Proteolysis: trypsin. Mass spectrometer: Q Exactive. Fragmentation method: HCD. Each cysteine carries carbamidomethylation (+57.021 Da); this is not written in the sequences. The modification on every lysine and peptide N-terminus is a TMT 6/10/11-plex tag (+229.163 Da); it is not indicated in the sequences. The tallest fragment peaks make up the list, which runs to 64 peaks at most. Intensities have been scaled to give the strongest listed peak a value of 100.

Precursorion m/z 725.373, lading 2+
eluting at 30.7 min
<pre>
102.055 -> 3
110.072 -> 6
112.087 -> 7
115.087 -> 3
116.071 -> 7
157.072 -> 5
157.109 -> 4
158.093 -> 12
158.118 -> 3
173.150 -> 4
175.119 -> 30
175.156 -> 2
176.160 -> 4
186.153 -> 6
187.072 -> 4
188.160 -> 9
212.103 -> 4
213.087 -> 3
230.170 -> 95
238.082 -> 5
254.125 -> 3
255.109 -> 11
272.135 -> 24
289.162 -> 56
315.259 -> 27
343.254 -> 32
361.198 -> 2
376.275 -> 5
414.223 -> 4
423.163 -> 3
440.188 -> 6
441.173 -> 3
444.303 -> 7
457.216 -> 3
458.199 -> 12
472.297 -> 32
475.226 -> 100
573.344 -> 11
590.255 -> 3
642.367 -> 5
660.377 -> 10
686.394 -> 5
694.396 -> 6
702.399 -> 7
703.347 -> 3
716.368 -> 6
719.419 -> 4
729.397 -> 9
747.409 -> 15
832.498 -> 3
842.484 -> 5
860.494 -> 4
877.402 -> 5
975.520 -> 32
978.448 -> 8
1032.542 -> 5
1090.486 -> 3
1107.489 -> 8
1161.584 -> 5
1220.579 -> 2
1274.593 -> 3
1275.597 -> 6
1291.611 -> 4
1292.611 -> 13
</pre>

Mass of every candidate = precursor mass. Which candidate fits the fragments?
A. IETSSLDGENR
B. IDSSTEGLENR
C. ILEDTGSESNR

IETSSLDGENR (A).

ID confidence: almost certain, 99%
Fragment annotation: 102.055 = immonium E; 112.087 = immonium R-NH3; 157.109 = y1-H2O; 158.093 = y1-NH3; 175.119 = y1; 187.072 = int GE; 230.170 = intact tag; 272.135 = y2-NH3; 289.162 = y2; 315.259 = a1; 343.254 = b1; 444.303 = a2; 457.216 = y4-H2O; 458.199 = y4-NH3; 472.297 = b2; 475.226 = y4; 573.344 = b3; 590.255 = y5; 642.367 = b4-H2O; 660.377 = b4; 716.368 = precursor-H2O^2+; 719.419 = a5; 729.397 = b5-H2O; 747.409 = b5; 832.498 = a6; 842.484 = b6-H2O; 860.494 = b6; 877.402 = y8; 975.520 = b7; 978.448 = y9; 1032.542 = b8; 1107.489 = y10; 1161.584 = b9